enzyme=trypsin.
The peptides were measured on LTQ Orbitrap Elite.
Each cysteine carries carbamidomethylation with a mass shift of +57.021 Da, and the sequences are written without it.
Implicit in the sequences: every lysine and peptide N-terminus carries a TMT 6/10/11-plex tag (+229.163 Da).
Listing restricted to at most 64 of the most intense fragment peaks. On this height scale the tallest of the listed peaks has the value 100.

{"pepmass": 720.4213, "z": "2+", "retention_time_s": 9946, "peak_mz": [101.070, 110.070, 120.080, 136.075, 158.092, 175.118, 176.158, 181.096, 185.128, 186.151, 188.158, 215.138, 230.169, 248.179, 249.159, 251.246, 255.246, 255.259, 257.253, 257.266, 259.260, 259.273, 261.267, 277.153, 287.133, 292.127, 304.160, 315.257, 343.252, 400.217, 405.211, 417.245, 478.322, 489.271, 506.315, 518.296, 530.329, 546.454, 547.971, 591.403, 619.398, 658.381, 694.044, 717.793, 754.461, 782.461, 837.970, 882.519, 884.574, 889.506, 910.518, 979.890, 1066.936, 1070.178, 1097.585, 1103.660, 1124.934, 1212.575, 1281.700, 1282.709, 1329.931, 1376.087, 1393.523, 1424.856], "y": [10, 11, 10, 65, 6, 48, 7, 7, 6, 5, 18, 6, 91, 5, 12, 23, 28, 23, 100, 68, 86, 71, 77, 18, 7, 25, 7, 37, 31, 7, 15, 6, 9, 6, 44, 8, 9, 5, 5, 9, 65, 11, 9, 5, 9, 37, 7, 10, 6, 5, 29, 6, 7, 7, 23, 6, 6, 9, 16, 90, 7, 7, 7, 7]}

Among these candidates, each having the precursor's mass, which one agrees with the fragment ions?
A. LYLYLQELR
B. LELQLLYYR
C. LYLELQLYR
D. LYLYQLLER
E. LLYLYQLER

Choice D, LYLYQLLER. Count the b and y ions that match: 8 for A, 3 for B, 5 for C, 11 for D and 6 for E.

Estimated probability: 99%
Interpreted peaks:
m/z 175.118: y1
m/z 304.160: y2
m/z 417.245: y3
m/z 530.329: y4
m/z 658.381: y5
m/z 1097.585: y8
m/z 343.252: b1
m/z 506.315: b2
m/z 619.398: b3
m/z 782.461: b4
m/z 910.518: b5
m/z 158.092: y1-17
m/z 287.133: y2-17
m/z 400.217: y3-17
m/z 315.257: a1
m/z 478.322: a2
m/z 591.403: a3
m/z 754.461: a4
m/z 882.519: a5
m/z 405.211: LYQ internal
m/z 518.296: LYQL internal
m/z 101.070: immonium Q
m/z 136.075: immonium Y
m/z 230.169: whole tag